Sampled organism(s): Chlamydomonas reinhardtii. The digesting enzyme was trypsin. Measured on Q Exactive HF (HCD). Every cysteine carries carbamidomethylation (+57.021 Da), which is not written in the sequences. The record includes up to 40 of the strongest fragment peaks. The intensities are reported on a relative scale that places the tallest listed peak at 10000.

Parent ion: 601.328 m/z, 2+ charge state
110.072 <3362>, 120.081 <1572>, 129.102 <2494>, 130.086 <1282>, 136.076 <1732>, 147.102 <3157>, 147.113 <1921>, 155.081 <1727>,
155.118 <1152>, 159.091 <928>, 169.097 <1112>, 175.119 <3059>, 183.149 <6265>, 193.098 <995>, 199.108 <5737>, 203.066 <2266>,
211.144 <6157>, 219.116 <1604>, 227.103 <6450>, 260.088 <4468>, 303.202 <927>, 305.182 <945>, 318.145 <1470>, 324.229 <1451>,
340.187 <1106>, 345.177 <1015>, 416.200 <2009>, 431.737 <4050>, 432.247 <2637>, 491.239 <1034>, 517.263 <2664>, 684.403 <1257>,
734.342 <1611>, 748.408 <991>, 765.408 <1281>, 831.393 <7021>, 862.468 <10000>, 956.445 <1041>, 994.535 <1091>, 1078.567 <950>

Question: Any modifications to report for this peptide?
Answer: None.

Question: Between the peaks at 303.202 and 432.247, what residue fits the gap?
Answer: The two peaks differ by 129.045; this matches glutamate (E), residue mass 129.043.

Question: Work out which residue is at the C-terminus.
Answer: K, lysine.

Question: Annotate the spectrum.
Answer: 129.10 (y1-H2O); 130.09 (y1-NH3); 136.08 (imm. Y); 147.11 (y1); 183.15 (a2); 211.14 (b2); 303.20 (y3); 318.15 (PGY internal); 340.19 (b3); 431.74 (y8(2+)); 432.25 (y4); 765.41 (y7); 862.47 (y8)

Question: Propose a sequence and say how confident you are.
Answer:
#1 LPEPGYLEGVK - firm